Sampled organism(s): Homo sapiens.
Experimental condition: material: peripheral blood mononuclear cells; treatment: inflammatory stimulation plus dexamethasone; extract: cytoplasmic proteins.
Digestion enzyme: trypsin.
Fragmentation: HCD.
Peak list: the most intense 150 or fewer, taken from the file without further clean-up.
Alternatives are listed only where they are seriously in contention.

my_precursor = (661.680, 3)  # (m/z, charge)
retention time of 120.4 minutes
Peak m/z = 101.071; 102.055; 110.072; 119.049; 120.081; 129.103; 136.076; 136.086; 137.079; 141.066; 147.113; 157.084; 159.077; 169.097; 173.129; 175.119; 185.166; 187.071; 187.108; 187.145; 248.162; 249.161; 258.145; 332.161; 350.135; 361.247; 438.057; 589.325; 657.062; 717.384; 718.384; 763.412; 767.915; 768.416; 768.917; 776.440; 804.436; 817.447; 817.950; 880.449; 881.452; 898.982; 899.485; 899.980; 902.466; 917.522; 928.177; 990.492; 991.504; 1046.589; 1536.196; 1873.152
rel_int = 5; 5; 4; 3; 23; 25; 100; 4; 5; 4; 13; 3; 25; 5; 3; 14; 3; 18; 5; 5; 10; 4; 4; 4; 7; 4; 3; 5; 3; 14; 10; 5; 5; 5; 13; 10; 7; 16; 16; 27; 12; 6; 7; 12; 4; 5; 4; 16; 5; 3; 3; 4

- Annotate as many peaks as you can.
  147.113: y1, 248.162: y2, 361.247: y3, 589.325: y5, 717.384: y6, 880.449: y7, 767.915: y13^2, 817.447: y14^2, 898.982: y15^2, 187.071: b2, 350.135: b3, 990.492: b9, 129.103: y1-H2O, 159.077: a2, 169.097: int(VS-H2O), 187.108: int(VS), 101.071: imm(Q), 136.076: imm(Y), 137.079: imm(Y) iso1, 718.384: y6 iso1, 768.416: y13^2 iso1, 817.950: y14^2 iso1, 881.452: y7 iso1, 899.485: y15^2 iso1, 899.980: y15^2 iso2, 991.504: b9 iso1

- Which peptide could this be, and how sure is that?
  DAYVSRLNAIYQNNLTK
Match confidence: 99%
Next best: nothing close

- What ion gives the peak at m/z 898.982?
  m/z 898.982 = y15^2; the last 15 residues (YVSRLNAIYQNNLTK), charge 2+.